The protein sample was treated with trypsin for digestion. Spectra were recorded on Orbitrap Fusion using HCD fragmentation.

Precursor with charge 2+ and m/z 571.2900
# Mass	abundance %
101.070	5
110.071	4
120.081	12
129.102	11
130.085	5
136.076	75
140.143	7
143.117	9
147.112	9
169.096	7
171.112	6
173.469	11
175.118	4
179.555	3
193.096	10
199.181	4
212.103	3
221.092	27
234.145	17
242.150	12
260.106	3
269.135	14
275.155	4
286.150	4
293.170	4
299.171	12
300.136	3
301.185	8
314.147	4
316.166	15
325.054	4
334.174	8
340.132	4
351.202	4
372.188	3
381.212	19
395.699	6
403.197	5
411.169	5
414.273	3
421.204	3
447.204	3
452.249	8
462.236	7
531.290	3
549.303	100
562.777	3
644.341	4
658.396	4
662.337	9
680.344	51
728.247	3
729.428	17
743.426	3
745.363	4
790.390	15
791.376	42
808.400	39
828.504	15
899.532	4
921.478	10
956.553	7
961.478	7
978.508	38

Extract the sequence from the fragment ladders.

Precursor m/z = 571.2900, charge = 2+, neutral mass = 1140.565 Da.

y-ion ladder, read starting at the C-terminus, from H2O plus a proton (19.018):
y1 147.112: +128.094 = K
y2 234.145: +87.033 = S
y3 381.212: +147.067 = F
y4 452.249: +71.037 = A
y5 549.303: +97.054 = P
y6 680.344: +131.041 = M
y7 808.400: +128.056 = Q
y8 921.478: +113.078 = L/I
y9 978.508: +57.030 = G
From the last y ion up to MH+: 163.06 = Y

b ladder, read from the N-terminal end, beginning with a proton (1.007):
b2 221.092: +220.085 = perhaps G + Y (order unknown)
b3 334.174: +113.082 = L/I
b4 462.236: +128.062 = Q

Result: YGIQMPAFSK, 1140.564 Da (calculated). Telling L from I takes more than these masses.

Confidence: high, 99%
Peak identities:
* 101.070 = imm Q
* 120.081 = imm F
* 129.102 = y1-H2O
* 130.085 = y1-NH3
* 136.076 = imm Y
* 143.117 = GI-CO internal
* 147.112 = y1
* 169.096 = PA internal
* 171.112 = GI internal
* 193.096 = a2
* 221.092 = b2
* 234.145 = y2
* 242.150 = IQ internal
* 260.106 = QM internal
* 275.155 = y5^2+
* 299.171 = GIQ internal
* 300.136 = MPA internal
* 316.166 = b3-H2O
* 334.174 = b3
* 381.212 = y3
* 395.699 = y7-H2O^2+
* 403.197 = PAFS internal
* 447.204 = MPAF internal
* 452.249 = y4
* 462.236 = b4
* 531.290 = y5-H2O
* 549.303 = y5
* 562.777 = parent-NH3^2+
* 662.337 = y6-H2O
* 680.344 = y6
* 790.390 = y7-H2O
* 791.376 = y7-NH3
* 808.400 = y7
* 921.478 = y8
* 961.478 = y9-NH3
* 978.508 = y9